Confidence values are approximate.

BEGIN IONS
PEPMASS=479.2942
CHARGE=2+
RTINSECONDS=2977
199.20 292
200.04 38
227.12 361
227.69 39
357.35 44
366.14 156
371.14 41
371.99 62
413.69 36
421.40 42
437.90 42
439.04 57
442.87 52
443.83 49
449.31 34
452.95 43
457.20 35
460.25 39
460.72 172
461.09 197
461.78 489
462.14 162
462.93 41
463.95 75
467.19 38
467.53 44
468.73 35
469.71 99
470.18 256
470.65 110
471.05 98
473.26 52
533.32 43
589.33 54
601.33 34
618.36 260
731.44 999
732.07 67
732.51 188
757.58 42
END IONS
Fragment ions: 357.35 [y3] | 618.36 [y5] | 731.44 [y6] | 366.14 [y6 2+] | 227.12 [b2] | 199.20 [a2] | 470.18 [prec-H2O 2+]
Best candidate: LLITC[+57.0215]LPK (85%)
Molecular formula: C44H80N10O11S; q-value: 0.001; Precursor neutral mass: 956.574 Da; Order not shown by the fragments: T4-C5, L6-K8

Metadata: Organism of origin: Arabidopsis thaliana. The sample: strain: Col-0; material: seedlings; time: 12 days growth; extract: Strep-Tactin affinity purification of TST-AGO1 complexes. Protein digestion was performed with trypsin. The spectra come from Orbitrap Fusion, and fragmentation was by CID. Fragment masses are of low resolution, good to about 0.5 m/z.